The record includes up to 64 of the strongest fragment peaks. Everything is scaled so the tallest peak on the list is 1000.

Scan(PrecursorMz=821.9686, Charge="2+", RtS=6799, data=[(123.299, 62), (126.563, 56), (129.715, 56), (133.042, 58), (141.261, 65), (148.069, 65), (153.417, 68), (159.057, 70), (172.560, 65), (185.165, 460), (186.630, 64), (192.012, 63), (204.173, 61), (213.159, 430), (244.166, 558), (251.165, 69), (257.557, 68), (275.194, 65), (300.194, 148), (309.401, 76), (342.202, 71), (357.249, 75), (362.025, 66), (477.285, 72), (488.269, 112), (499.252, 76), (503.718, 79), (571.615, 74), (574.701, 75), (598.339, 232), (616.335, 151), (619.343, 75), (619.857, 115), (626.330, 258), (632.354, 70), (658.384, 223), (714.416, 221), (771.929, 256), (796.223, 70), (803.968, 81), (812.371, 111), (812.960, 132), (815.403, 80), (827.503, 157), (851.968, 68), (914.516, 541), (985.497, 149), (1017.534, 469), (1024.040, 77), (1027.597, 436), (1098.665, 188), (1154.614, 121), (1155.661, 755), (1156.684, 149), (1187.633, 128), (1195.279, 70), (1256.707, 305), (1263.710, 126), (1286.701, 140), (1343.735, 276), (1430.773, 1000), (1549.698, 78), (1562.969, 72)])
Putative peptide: IVSSTGALSLK(+100.02)EIPK
Match probability: 99%
Modified residues: succinylation on K11 | Formula: C73H127N17O25 | Monoisotopic mass: 1641.9189 Da | Error: +2.3 ppm | Bond coverage: 10 of 14 | Source protein: Dihydrolipoyl dehydrogenase, mitochondrial (LPD1, P09624) | Observed mass: 1641.923 Da | Residues whose order the peaks leave open: I1-V2, G6-A7, K11-E12, P14-K15
Interpreted peaks:
1430.77 y13
1155.66 y10
244.17 y2
914.52 y7
185.17 a2
1027.60 y8
213.16 b2
1256.71 y11
1343.74 y12
714.42 y5
827.50 y6
616.34 b7
300.19 b3
1286.70 b12
812.96 precursor-H2O++
619.86 y11-H2O++
488.27 b5
357.25 y3
342.20 internal LK(+100.02)

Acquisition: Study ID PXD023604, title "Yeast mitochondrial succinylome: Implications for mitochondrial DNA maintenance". This sample is of Saccharomyces cerevisiae origin. Sample conditions: material: mitochondria (mitoplasts); genotype: wild type; extract: anti-succinyllysine enrichment. Proteins were proteolysed with trypsin. Acquired on LTQ Orbitrap Elite with HCD.